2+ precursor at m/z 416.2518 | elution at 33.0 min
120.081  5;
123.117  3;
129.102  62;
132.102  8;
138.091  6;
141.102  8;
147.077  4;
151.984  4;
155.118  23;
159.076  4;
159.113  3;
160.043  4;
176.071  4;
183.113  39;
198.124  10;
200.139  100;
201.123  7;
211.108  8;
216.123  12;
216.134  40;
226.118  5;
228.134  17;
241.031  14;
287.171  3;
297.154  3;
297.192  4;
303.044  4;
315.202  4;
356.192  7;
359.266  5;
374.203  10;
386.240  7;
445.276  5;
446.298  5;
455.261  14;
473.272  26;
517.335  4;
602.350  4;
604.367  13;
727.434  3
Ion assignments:
| m/z | ion |
|---|---|
| 132.102 | y1 +L |
| 359.266 | y3 +KV |
| 446.298 | y4 +S |
| 517.335 | y5 +A |
| 604.367 | y6 +S |
| 228.134 | b2 +NL |
| 211.108 | b2-NH3 |
| 297.154 | b3-H2O |
| 200.139 | a2 |
| 287.171 | a3 |
| 297.192 | internal SKV-H2O |
| 315.202 | internal SKV |
| 374.203 | internal SASK |
| 386.240 | internal ASKV |
Call: NLSASKVL 99%
PTMs: none | Formula: C36H66N10O12 | Error: +3.5 ppm | Cleavages seen: 5 of 7 | From protein: Keratin, type I cytoskeletal 19 (KRT19, P08727) | Position in protein: 393-400 | Organism: Homo sapiens | Measured neutral mass: 830.489 Da | Order not shown by the fragments: N1-L2, K6-V7

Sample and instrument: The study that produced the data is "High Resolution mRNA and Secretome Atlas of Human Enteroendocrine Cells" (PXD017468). Organism(s): Homo sapiens. Experimental condition: material: organoid conditioned medium; treatment: forskolin; dose: 10 µM; time: 24 h secretion after 5 days differentiation; extract: 10 kDa filtrate, endogenous peptides. The digesting enzyme was trypsin. The spectra come from Q Exactive HF, and fragmentation was by HCD.